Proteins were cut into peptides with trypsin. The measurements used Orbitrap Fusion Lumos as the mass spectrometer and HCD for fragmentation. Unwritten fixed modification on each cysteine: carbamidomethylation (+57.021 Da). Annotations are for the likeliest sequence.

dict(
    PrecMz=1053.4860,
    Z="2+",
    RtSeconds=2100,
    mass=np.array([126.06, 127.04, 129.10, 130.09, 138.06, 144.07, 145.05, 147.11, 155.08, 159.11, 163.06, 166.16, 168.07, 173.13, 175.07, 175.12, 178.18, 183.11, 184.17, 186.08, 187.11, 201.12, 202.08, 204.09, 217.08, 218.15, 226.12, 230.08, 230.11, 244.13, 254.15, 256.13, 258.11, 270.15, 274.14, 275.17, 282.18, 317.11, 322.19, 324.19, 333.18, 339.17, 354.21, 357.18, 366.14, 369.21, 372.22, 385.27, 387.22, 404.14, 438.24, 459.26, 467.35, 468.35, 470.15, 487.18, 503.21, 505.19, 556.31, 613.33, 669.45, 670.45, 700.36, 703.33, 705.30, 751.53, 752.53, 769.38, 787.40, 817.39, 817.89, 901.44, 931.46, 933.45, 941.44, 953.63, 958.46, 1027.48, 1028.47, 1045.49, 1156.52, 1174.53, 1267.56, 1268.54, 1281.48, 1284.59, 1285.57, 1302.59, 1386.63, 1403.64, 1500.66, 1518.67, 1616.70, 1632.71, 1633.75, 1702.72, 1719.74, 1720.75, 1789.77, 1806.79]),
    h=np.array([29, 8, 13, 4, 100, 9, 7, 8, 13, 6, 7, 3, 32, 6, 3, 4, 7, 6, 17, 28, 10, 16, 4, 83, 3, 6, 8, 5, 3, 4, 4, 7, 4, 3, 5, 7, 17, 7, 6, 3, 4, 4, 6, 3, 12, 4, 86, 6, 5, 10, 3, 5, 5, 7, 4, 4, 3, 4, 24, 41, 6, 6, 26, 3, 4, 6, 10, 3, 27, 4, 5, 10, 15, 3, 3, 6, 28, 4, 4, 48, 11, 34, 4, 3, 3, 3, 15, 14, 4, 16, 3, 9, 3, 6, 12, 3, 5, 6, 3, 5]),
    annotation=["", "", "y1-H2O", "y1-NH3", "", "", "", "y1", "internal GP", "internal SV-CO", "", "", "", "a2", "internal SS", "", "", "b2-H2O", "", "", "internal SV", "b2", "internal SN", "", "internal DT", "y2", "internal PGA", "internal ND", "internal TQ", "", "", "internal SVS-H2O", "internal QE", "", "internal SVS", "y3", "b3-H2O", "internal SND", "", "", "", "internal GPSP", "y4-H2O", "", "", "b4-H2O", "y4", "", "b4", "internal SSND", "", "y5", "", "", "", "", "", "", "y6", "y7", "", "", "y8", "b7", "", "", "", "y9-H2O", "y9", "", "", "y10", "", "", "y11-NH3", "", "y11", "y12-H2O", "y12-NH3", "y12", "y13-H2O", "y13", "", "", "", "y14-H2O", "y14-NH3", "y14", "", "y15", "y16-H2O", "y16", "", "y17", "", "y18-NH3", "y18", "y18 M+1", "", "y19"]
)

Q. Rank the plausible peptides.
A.
  LSVSSNDTQESGNSSGPSPGAK	99%